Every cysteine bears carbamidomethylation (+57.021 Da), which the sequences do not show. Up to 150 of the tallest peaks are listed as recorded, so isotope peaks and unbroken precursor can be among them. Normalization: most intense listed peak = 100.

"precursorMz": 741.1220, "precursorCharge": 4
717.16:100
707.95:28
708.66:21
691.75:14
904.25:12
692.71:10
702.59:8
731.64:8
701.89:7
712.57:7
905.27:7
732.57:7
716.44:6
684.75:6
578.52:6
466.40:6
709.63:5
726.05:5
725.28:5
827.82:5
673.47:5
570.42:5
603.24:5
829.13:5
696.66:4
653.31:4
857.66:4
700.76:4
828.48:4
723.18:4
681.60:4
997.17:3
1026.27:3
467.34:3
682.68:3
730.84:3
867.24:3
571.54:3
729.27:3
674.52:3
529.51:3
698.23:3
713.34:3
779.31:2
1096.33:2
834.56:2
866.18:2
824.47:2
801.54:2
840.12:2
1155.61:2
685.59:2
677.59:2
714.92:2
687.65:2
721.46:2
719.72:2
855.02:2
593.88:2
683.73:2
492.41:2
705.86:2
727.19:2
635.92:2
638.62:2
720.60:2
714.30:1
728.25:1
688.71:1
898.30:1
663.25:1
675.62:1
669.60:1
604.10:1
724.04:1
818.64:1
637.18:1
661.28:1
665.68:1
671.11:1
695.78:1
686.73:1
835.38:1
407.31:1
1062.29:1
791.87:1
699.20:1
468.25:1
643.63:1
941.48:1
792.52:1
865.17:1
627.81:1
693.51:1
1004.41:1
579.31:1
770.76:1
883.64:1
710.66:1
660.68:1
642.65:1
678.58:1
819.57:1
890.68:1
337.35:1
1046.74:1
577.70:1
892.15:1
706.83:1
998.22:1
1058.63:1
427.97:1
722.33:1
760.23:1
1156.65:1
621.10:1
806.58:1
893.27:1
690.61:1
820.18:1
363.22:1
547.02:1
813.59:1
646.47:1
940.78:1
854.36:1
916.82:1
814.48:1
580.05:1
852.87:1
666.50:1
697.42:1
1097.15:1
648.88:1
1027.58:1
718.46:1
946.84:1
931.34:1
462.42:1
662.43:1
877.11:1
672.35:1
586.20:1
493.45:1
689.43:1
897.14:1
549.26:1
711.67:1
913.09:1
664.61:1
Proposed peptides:
1) AALHVVSKPVQEVHPDVPM(ox)AS(ph)PNVSTR (probable)
PTMs: oxidation on M19 and phosphorylation on S21
Elemental formula: C125H206N37O42PS
Precursor error: +0.3 ppm
Share of listed intensity explained: 11%
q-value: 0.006
Protein match: PGC-1 and ERR-induced regulator in muscle protein 1 (Perm1, Q149B8)
Protein positions: 269-295
Protein's organism: Mus musculus
Order not fixed by the main ion series: A1-V17, P18-M19, P22-R27
Fragment annotation:
707.95	b20^3+
904.25	b17^2+
673.47	y6
1026.27	b19^2+
674.52	y6 13C
1096.33	b21-H3PO4^2+
1155.61	y10

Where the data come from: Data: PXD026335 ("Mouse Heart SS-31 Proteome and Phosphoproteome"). Organism: Mus musculus. Hearts ground in liquid nitrogen, lysed in 8 M urea, reduced, alkylated and trypsin-digested, then desalted on tC18. Phosphopeptides enriched by Fe-IMAC; nanoLC C18 90 min gradient on an Orbitrap Velos, top-20 CID data-dependent acquisition. Sample conditions: material: heart; extract: phosphopeptide enrichment (Fe-IMAC); method: LTQ Orbitrap Velos, CID ion trap MS/MS. Digestion protease: trypsin. Fragment ions were generated by CID. Expect fragment mass errors of up to 0.5 m/z.